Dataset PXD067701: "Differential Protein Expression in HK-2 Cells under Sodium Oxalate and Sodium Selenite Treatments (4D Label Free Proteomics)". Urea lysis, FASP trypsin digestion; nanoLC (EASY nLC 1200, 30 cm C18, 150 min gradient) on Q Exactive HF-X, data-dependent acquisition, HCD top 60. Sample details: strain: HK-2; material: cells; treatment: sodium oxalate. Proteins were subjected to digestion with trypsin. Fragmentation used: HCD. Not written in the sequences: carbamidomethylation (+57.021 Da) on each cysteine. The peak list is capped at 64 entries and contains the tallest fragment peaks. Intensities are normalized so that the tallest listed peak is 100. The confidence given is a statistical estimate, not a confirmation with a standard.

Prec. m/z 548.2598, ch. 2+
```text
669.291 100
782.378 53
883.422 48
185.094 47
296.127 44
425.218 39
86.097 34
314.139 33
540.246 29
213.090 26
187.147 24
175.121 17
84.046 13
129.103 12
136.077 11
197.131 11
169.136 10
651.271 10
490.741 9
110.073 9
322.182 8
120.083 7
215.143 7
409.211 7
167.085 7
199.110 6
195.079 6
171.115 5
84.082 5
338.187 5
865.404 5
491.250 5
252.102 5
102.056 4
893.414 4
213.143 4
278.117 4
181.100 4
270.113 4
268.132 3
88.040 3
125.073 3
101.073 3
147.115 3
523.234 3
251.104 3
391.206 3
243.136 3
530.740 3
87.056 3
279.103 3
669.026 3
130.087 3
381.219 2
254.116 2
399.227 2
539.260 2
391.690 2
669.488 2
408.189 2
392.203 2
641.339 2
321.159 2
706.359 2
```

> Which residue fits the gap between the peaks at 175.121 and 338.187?
Gap 163.066: tyrosine (Y), residue mass 163.063.

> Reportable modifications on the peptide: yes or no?
The answer is no.

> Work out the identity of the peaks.
175.121 is y1 +R, 338.187 is y2 +Y, 425.218 is y3 +S, 540.246 is y4 +D, 669.291 is y5 +E, 782.378 is y6 +I, 391.690 is y6(2+), 883.422 is y7 +T, 490.741 is y8(2+) +P, 213.090 is b2 +DP, 314.139 is b3 +T, 321.159 is y2-NH3, 408.189 is y3-NH3, 651.271 is y5-H2O, 865.404 is y7-H2O, 195.079 is b2-H2O, 296.127 is b3-H2O, 409.211 is b4-H2O, 88.040 is a1, 185.094 is a2, 539.260 is p-H2O(2+), 171.115 is int(PT-CO), 181.100 is int(PT-H2O), 187.147 is int(TI-CO), 197.131 is int(TI-H2O), 199.110 is int(PT), 215.143 is int(TI), 243.136 is int(IE), 251.104 is int(SY), 84.046 is E-H2O immonium, 86.097 is L/I immonium, 102.056 is E immonium, 136.077 is Y immonium

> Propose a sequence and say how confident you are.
{"DPTIEDSYR": "99%"}